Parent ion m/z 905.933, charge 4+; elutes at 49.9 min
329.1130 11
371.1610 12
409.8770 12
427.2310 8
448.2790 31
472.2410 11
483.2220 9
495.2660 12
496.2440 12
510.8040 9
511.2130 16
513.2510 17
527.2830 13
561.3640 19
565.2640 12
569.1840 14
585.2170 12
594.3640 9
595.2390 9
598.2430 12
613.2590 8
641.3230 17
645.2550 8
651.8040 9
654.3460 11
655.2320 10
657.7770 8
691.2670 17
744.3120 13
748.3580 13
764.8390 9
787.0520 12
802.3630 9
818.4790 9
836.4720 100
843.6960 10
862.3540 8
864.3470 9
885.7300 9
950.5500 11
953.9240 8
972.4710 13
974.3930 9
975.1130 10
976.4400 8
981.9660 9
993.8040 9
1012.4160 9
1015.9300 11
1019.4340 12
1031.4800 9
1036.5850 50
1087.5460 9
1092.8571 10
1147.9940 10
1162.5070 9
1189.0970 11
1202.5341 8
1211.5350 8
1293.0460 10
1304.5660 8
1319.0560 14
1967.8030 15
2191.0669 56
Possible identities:
1. VDNALQSGN(+0.98)SQESVTEQDSKDSTYSLSSTLTLSK [0.25]
2. VDNALQSGNSQESVTEQDSKDSTYSLSSTLTLSK at M+1 [0.20]
3. VDNALQSGNSQ(+0.98)ESVTEQDSKDSTYSLSSTLTLSK [0.10]
4. another sequence or form [0.45]
Fragment assignments for the leading candidate: [(448.2790, "y4"), (561.3640, "y5"), (836.4720, "y8"), (1036.5850, "y10"), (2191.0669, "y20"), (1189.0970, "y22^2+"), (641.3230, "b6"), (1211.5350, "b23^2+"), (1293.0460, "b24^2+"), (972.4710, "y18-NH3^2+"), (495.2660, "b5-H2O"), (496.2440, "b5-NH3"), (1202.5341, "b23-H2O^2+"), (427.2310, "int. NALQ")]

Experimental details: The sample was digested using trypsin. Acquired on Q Exactive.